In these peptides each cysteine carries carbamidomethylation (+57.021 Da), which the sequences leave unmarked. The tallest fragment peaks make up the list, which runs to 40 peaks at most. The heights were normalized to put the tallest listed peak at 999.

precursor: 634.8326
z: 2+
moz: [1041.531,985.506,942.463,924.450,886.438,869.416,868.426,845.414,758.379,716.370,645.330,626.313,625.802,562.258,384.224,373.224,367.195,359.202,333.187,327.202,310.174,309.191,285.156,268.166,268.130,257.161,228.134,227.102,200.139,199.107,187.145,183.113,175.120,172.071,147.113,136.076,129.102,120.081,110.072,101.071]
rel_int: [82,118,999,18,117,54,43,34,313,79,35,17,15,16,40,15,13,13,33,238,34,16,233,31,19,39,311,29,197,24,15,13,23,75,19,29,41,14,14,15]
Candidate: NLVPEAGSQPTR (confidence 99%)
Mods: none
Precursor mass error: -1.1 ppm
Matched intensity: 62%
Backbone bonds with an ion: 7 of 11
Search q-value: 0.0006
Stretches of unproven order: N1-L2, G7-Q9, P10-T11
Labelled peaks: 942.463 is y9 | 228.134 is b2 | 327.202 is b3 | 200.139 is a2 | 1041.531 is y10 | 716.370 is y7 | 645.330 is y6 | 310.174 is b3-NH3 | 845.414 is y8 | 227.102 is int. PE | 199.107 is int. PT | 175.120 is y1 | 924.450 is y9-H2O | 626.313 is precursor-NH3++ | 309.191 is b3-H2O | 101.071 is imm. Q | 373.224 is y3

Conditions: The origin of the sample is Arabidopsis thaliana. Sample details: strain: Col-0; material: root; treatment: biotin 150 µM, 1 h; extract: streptavidin pull-down of biotinylated proteins. Peptides were generated by digestion with trypsin. Note that the instrument was Q Exactive HF. Fragments with a clear isotope pattern were recalculated as singly charged ions.